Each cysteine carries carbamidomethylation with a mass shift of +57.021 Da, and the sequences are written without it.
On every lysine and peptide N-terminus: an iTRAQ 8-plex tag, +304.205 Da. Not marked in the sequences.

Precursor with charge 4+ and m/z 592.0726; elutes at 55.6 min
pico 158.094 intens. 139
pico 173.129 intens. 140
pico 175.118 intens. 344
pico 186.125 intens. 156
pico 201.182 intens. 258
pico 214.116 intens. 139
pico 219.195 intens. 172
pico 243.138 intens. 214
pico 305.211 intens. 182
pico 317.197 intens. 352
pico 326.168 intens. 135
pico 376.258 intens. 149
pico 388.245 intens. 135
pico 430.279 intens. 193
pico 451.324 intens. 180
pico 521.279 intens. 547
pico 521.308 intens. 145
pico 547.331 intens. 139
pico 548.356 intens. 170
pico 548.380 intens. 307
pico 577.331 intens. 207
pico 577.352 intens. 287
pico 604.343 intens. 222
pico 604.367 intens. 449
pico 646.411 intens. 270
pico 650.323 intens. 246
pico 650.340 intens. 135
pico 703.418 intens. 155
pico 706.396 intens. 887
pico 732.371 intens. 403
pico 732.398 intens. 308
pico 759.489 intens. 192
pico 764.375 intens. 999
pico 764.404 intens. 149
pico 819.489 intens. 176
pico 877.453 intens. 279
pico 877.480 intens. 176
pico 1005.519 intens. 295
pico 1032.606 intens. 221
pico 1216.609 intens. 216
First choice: TDENIQQTVNVIEFLAAR [firm, 99%]
Modified residues: only the fixed ones
Formula: C96[13C]7H169N28[15N]O34
Mass error: +0.9 ppm
Intensity explained: 49%
Bonds covered: 11 of 17
Observed mass: 2364.261 Da
Order not fixed by the main ion series: T1-D2, Q7-V11
What each peak is:
m/z 764.375: b4
m/z 706.396: y6
m/z 521.279: b2
m/z 317.197: y3
m/z 175.118: y1
m/z 1005.519: b6
m/z 577.352: y5
m/z 877.453: b5
m/z 650.323: b3
m/z 1216.609: b8-H2O
m/z 430.279: y4
m/z 305.211: cleaved tag
m/z 819.489: y7
m/z 158.094: y1-NH3

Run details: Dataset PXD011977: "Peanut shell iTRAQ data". The biological material was derived from Arachis hypogaea. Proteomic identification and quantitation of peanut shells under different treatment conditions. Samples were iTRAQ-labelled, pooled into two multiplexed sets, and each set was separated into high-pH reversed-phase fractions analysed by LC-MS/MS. The sample: run type: fraction series; material: shell; extract: high-pH reversed-phase peptide fraction; itraq channels: mixed treatment conditions. The peptides result from digestion with trypsin. Acquired on TripleTOF 5600.